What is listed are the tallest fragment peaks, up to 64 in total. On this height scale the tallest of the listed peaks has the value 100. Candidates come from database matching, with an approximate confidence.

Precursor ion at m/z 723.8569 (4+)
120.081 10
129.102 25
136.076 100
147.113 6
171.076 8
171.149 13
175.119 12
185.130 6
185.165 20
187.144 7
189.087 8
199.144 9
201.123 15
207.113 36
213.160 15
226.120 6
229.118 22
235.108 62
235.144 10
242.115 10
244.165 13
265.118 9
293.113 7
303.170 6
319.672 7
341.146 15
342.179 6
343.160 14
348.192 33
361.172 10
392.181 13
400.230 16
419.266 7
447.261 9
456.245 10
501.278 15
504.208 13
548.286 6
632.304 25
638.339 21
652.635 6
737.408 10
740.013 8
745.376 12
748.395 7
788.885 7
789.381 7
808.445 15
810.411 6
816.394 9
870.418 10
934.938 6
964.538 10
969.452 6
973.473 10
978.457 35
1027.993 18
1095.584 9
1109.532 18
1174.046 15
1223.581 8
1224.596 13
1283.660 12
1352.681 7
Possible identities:
1. YALVVEYVSEYSHQEMGVAVHTPQR (confidence 99%)
Modified residues: none
Formula: C129H194N34O40S
Precursor error: +2.5 ppm
Explained intensity: 73%
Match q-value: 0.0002
Observed mass: 2891.398 Da
Order not fixed by the main ion series: Y1-A2, Q14-E15, P23-Q24
Annotated peaks:
120.081 10 ?
129.102 25 ?
136.076 100 immonium Y
147.113 6 ?
171.076 8 ?
171.149 13 int(VV-CO)
175.119 12 y1
185.130 6 int(AL)
185.165 20 int(LV-CO)
187.144 7 ?
189.087 8 ?
199.144 9 int(VV)
201.123 15 int(VE-CO)
207.113 36 a2
213.160 15 int(LV)
226.120 6 int(PQ)
229.118 22 int(VE)
235.108 62 b2
235.144 10 ?
242.115 10 ?
244.165 13 ?
265.118 9 int(EY-CO)
293.113 7 int(EY)
303.170 6 y8(3+)
319.672 7 y5(2+)
341.146 15 ?
342.179 6 ?
343.160 14 ?
348.192 33 b3
361.172 10 ?
392.181 13 int(VEY)
400.230 16 y3
419.266 7 a4
447.261 9 b4
456.245 10 ?
501.278 15 y4
504.208 13 ?
548.286 6 y10(2+)
632.304 25 ?
638.339 21 y5
652.635 6 y17(3+)
737.408 10 y6
740.013 8 y19(3+)
745.376 12 y13(2+)
748.395 7 ?
788.885 7 y14(2+)
789.381 7 y14(2+)+i
808.445 15 y7
810.411 6 ?
816.394 9 ?
870.418 10 y15(2+)
934.938 6 y16(2+)
964.538 10 y9
969.452 6 y17-H2O(2+)
973.473 10 ?
978.457 35 y17(2+)
1027.993 18 y18(2+)
1095.584 9 y10
1109.532 18 y19(2+)
1174.046 15 y20(2+)
1223.581 8 y21(2+)
1224.596 13 ?
1283.660 12 ?
1352.681 7 y12

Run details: Digestion protease: trypsin. Acquired with HCD fragmentation.